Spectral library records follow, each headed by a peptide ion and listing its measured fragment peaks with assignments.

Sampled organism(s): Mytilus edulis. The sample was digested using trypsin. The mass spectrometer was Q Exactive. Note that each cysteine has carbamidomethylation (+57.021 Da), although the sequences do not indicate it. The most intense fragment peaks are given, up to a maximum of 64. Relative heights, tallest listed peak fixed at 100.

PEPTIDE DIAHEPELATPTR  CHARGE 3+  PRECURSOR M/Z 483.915
101.0707|12
102.0545|9 <Imm-E>
110.0709|55 <Imm-H>
120.0802|46
129.1016|30
130.0855|11
136.0751|66
141.1016|8
143.1168|7
147.1120|22
156.1014|8
158.0917|11 <y1-NH3>
169.1326|7
173.1270|14
175.1180|53 <y1>
181.1096|8
185.1637|10
187.1136|20 <y3++>
187.1430|100
197.1274|8
199.1057|8 <int. TP>
199.1793|8
201.1223|85 <a2>
209.1032|35 <int. AH>
215.1379|16
227.1010|7 <int. EP>
229.1165|13 <b2>
246.1796|11
249.0971|8 <int. HE-H2O>
249.1580|14
267.1066|19 <int. HE>
276.1660|12 <y2>
320.1229|17
338.1442|37 <int. AHE>
356.1899|19 <y3-NH3>
373.2174|79 <y3>
409.2181|9 <a4>
430.2397|19
437.2115|32 <b4>
448.2498|6
450.2697|11
474.2638|53 <y4>
475.2614|9
493.2019|7 <int. HEPE>
527.2913|32 <y5-H2O>
536.2417|9
538.2529|10
545.3011|66 <y5>
564.2375|11
565.2960|61
566.2476|65 <b5>
576.2916|10
610.4012|10
640.3832|8
657.2966|9
658.3840|21 <y6>
663.3050|9 <b6>
678.3823|12
689.3792|11
751.4049|8
792.3472|50 <b7>
866.4705|14 <y8-H2O>
884.4766|17 <y8>
905.4297|14 <b8>
Estimated confidence: 99%

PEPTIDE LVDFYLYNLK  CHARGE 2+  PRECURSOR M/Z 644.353
91.0543|2
101.0708|2
102.0548|5
110.0708|6
120.0805|41 <Imm-F>
129.1018|15 <y1-H2O>
130.0645|5
130.0860|7 <y1-NH3>
132.0798|2
136.0752|39 <Imm-Y>
147.1124|14 <y1>
159.0907|9
170.0587|2
173.1271|7
175.1188|4
185.1641|100 <a2>
199.1798|2
200.1383|6 <int. NL-CO>
201.1224|5
212.1016|2
213.1589|23 <b2>
215.1009|4 <int. VD>
215.1378|5
219.1480|4
221.1278|2
228.1327|5 <int. NL>
231.0966|6
235.1064|17 <int. DF-CO>
241.0814|2
249.1578|8 <int. YL-CO>
259.0915|4
260.1958|9 <y2>
263.1011|17 <int. DF>
277.1542|8 <int. YL>
278.1116|12 <int. YN>
283.1424|5 <int. FY-CO>
311.1365|7 <int. FY>
328.1855|20 <b3>
346.1787|2
347.2269|2
357.2123|10 <y3-NH3>
374.2390|21 <y3>
381.1424|5
391.1964|14 <int. LYN>
424.2209|4 <int. FYL>
426.1641|34 <int. DFY>
504.2775|4 <int. LYNL>
520.2746|5 <y4-NH3>
537.3022|26 <y4>
539.2487|17 <int. DFYL>
554.2583|3 <int. YLYN>
650.3854|16 <y5>
651.3780|2
682.3231|2
702.3139|4
796.4074|4
813.4447|18 <y6>
929.4316|4
960.5202|12 <y7>
1058.5157|2 <y8-NH3>
1075.5394|34 <y8>
1174.5909|6
1175.6152|2
1224.5710|2
Estimated confidence: 99%

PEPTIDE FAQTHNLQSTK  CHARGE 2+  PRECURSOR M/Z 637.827
99.4318|6
101.0708|46 <Imm-Q>
104.7688|7
110.0712|15 <Imm-H>
120.0807|62 <Imm-F>
125.4862|7
129.1020|61 <y1-H2O>
130.0859|38 <y1-NH3>
136.0754|12
144.9013|7
147.1127|64 <y1>
169.5105|7
171.1485|15
173.1276|30
189.1471|9
191.1177|13 <a2>
199.7928|8
201.1228|100
218.1491|8
219.1125|11 <b2>
229.1170|29
248.1610|10 <y2>
310.6556|7
335.1910|17 <y3>
448.2168|8 <b4>
452.2802|10
460.1956|8
462.0906|8
463.2464|11 <y4>
505.6888|16
519.7712|10 <y9-H2O++>
583.7670|10
592.7814|14
690.3734|15 <y6>
699.3059|10 <b6>
770.2988|9
784.2708|15
796.3110|9
814.3278|13
827.4228|12 <y7>
848.2772|9
928.4749|45 <y8>
933.3799|10
974.3564|8
1039.4943|12 <y9-NH3>
1045.3947|29
Estimated confidence: 99%

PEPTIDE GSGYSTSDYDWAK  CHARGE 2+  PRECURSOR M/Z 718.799
101.0711|3
102.0552|4
110.0709|12
119.0492|5
119.3103|2
120.0809|12
127.0502|4 <b2-H2O>
129.1021|30 <y1-H2O>
130.0652|3
130.0861|12 <y1-NH3>
133.0427|6
136.0653|4
136.0754|100 <Imm-Y>
139.0495|4
141.1014|3
145.0604|5 <b2>
147.1122|15 <y1>
159.0913|15 <Imm-W>
167.0806|5
175.1180|10
183.1131|4
184.0709|15 <b3-H2O>
187.1439|11
193.0968|22 <int. GY-CO>
196.2429|3
197.1268|3
199.0703|3
199.1064|3
205.0968|3
218.1494|12 <y2>
221.0916|4 <int. GY>
226.1185|4
228.1332|3
244.1646|10
249.1585|2
260.1971|4
279.0966|3 <int. DY>
302.1127|4 <int. DW>
310.1723|2
319.1390|16
337.1494|16
394.1252|3 <int. DYD>
402.2885|3
404.2270|18 <y3>
448.2145|4
481.1572|5 <int. SDYD>
482.2316|4
519.2546|13 <y4>
581.3005|10
582.6290|4
650.2700|14
682.3194|16 <y5>
791.3549|3
797.3387|6 <y6>
844.3292|3
877.4026|5
884.3727|20 <y7>
924.4406|5
985.4202|21 <y8>
1014.5051|3
1072.4584|38 <y9>
1094.5233|4
1122.0408|3
Estimated confidence: 99%

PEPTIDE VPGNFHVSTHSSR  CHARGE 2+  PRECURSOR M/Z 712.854
101.0710|8
104.0402|7
110.0714|15 <Imm-H>
129.1021|14
130.0855|12
147.1126|14
169.1337|11 <a2>
175.1180|16 <y1>
183.1485|8
189.0857|8 <int. ST>
197.1275|7 <b2>
226.1184|10
269.1229|11 <int. PGN>
325.1859|30
338.1822|32
339.2024|14
341.1396|7
366.7784|7
375.2224|28
388.1965|10
416.1894|10 <int. PGNF>
438.2697|29
454.2278|26
455.7273|12 <y8++>
470.3373|22
486.2517|15
513.2548|9
525.2565|9
539.2657|13
553.2527|12 <int. PGNFH>
567.3129|14
586.7787|11
600.3342|64
648.3696|33
649.2985|68
652.3205|10 <b6>
654.8093|12 <y12-NH3++>
663.3189|100 <y12++>
674.3208|85 <y6>
695.3994|9
703.8459|9 <precursor-H2O++>
704.3454|14 <precursor-NH3++>
773.3952|58 <y7>
910.4502|64 <y8>
929.4133|8
1057.5063|30 <y9>
1171.5707|9 <y10>
1228.5762|14 <y11>
Estimated confidence: 99%